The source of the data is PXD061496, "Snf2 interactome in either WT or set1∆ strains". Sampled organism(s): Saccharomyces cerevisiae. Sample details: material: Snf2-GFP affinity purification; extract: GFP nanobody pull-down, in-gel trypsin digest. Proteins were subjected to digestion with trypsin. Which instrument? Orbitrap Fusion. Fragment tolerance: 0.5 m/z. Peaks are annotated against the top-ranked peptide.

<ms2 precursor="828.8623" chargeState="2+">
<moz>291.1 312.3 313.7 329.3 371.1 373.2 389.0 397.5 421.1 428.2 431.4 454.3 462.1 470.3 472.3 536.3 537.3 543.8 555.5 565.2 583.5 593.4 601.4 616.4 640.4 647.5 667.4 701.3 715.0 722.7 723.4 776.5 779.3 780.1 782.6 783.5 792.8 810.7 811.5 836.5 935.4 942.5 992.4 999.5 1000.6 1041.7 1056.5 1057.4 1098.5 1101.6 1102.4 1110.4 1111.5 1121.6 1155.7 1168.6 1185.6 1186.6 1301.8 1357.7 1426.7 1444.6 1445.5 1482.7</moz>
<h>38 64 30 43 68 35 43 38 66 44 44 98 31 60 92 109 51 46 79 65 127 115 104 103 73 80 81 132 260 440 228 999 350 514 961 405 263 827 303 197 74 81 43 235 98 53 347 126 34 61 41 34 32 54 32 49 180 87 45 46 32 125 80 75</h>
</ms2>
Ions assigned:
ion	m/z
y3	421.1
y4	536.3
y6	836.5
y7	999.5
y8	1056.5
y9	1185.6
y9++	593.4
y11	1357.7
y12	1444.6
y12++	722.7
y13++	779.3
b5	472.3
b6	601.4
b9	935.4
b10	1121.6
b13	1482.7
y9-NH3	1168.6
y12-H2O	1426.7
b5-H2O	454.3
b6-H2O	583.5
b7-H2O	640.4
a4	329.3
y4 13C	537.3
y7 13C	1000.6
y8 13C	1057.4
y9 13C	1186.6
y12 13C	1445.5
Best match: VLSGDEGYNE(cam)DM(ox)VR
P(correct): 45%
Next best: VLSGDE(cam)GYNEDM(ox)VR (confidence 5%)
The peaks do not settle the modification site.